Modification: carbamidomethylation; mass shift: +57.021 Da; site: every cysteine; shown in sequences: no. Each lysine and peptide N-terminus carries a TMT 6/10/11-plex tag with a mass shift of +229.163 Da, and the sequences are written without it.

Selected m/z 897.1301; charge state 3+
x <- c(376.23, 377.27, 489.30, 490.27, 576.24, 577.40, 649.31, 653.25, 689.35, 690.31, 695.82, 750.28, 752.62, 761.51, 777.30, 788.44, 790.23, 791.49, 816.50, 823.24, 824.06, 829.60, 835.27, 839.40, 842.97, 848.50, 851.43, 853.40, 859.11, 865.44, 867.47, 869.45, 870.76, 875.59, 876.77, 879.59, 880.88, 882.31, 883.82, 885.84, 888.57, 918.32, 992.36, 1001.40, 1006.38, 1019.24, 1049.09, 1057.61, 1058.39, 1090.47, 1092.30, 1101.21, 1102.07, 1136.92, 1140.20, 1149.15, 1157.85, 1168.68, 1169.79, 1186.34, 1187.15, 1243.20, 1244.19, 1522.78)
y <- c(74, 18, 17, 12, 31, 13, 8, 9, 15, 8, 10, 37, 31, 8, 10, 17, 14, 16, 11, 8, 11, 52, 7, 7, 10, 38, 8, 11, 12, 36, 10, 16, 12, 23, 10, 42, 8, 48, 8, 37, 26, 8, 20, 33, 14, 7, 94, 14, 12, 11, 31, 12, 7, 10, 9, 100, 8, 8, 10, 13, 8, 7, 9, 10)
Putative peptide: TSEDQQTACGTIYSQTLSIK [very strong]
Modified residues: only the fixed ones; Precursor mass error: +0.1 ppm; Bonds covered: 11 of 19; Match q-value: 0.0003; Protein: Mitotic checkpoint serine/threonine-protein kinase BUB1 beta (BUB1B, O60566); Residues: 648-667; Species: Homo sapiens; Order not fixed by the main ion series: T1-S2, E3-Q5, C9-I12, S14-T16
Peaks accounted for: 376.23 [y1], 489.30 [y2], 576.24 [y3], 689.35 [y4], 1168.68 [y8], 1136.92 [y18++], 790.23 [b5], 918.32 [b6], 1019.24 [b7], 1090.47 [b8], 761.51 [b12++], 842.97 [b13++], 1057.61 [b17++], 1101.21 [b18++], 1157.85 [b19++], 791.49 [y12-H2O++], 695.82 [b11-H2O++], 1001.40 [b7-H2O or b16++], 377.27 [y1 M+1], 577.40 [y3 M+1], 690.31 [y4 M+1]

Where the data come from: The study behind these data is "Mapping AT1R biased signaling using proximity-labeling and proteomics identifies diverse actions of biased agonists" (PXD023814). The biological material was derived from Homo sapiens. Sample conditions: material: cells (streptavidin-enriched proximity-labeled proteins); genotype: doxycycline-inducible AT1R-APEX overexpression; extract: biotin-streptavidin enrichment; method: TMT multiplexed labeling, Orbitrap. Enzymatic digestion was performed using trypsin. Fragmentation type: CID. Fragment m/z values are accurate only to about 0.5.